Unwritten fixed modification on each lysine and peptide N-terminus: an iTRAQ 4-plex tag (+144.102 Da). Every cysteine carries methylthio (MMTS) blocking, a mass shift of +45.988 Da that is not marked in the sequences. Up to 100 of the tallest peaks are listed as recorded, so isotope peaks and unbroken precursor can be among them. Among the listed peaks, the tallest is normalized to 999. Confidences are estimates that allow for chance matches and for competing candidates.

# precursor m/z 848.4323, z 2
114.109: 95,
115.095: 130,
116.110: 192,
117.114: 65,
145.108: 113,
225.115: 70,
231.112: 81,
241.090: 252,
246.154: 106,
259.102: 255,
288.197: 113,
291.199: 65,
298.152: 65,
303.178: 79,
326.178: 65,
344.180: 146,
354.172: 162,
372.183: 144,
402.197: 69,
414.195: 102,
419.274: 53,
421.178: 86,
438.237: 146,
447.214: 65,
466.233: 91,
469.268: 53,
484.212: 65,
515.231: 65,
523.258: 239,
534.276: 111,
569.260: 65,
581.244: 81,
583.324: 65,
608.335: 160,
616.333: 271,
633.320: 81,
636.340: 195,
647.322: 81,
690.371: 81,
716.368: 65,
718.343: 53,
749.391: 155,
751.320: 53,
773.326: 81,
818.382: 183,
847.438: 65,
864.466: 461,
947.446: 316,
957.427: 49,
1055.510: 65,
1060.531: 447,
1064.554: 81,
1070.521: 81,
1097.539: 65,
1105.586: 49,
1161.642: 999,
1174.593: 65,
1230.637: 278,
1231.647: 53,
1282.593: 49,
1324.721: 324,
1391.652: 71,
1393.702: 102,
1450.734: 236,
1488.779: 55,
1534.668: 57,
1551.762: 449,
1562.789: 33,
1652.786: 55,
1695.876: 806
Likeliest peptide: TGYGIIESDAAGELR
Certainty: near certain
Elemental formula: C70[13C]3H118N19[15N]O26
Precursor mass error: -5.7 ppm
Bond coverage: 9 of 14
Observed mass: 1694.850 Da
What each peak is: 288.197 -> y2 | 616.333 -> y6 | 818.382 -> y8 | 947.446 -> y9 | 1060.531 -> y10 | 1230.637 -> y12 | 1393.702 -> y13 | 1450.734 -> y14 | 246.154 -> b1 | 303.178 -> b2 | 466.233 -> b3 | 523.258 -> b4 | 636.340 -> b5 | 438.237 -> a3 | 145.108 -> cleaved tag | 114.109 -> reporter ion | 116.110 -> reporter ion | 117.114 -> reporter ion | 1231.647 -> y12 13C

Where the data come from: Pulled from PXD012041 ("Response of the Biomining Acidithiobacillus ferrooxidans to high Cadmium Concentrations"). The sample comes from Acidithiobacillus ferrooxidans ATCC 53993. The sample: strain: ATCC 53993; material: cells; itraq mix: control (114), adapted to 100 mM CdSO4 (115), 60 min shock in 75 mM CdSO4 (116). The digestion used trypsin. Analysis was carried out on TripleTOF 5600.